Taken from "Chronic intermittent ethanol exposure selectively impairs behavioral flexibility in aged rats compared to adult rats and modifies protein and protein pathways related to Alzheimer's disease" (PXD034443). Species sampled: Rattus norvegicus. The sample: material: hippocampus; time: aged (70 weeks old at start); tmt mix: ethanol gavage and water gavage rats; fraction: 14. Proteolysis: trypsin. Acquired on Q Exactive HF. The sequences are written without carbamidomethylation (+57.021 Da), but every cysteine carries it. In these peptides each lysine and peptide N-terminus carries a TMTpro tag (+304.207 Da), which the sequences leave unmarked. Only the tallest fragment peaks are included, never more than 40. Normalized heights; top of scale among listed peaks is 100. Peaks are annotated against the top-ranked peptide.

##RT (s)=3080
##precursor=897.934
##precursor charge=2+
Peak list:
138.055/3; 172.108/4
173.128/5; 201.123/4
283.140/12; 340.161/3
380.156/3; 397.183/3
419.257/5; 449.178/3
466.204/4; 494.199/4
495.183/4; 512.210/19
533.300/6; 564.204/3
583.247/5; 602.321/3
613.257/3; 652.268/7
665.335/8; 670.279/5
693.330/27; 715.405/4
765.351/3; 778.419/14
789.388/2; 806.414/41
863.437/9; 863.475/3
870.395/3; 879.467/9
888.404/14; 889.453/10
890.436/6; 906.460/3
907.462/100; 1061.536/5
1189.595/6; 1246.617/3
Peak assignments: y2-H2O (201.123), internal PGQ (283.140), internal PGQG (340.161), internal PGQGG (397.183), b1 (419.257), internal PGQGGD (512.210), b2 (533.300), a3 (665.335), b3 (693.330), a4 (778.419), b4-NH3 (789.388), b4 (806.414), y10-H2O (870.395), a5 (879.467), y10 (888.404), b5-H2O (889.453), b5-NH3 (890.436), b5 (907.462), b7 (1061.536), b8 (1189.595), b9 (1246.617)
Suggested sequence: NNCITPGQGGDASLS, probability 99%
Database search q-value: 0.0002
Precursor neutral mass: 1793.853 Da
Stretches of unproven order: P6-G7, G10-S15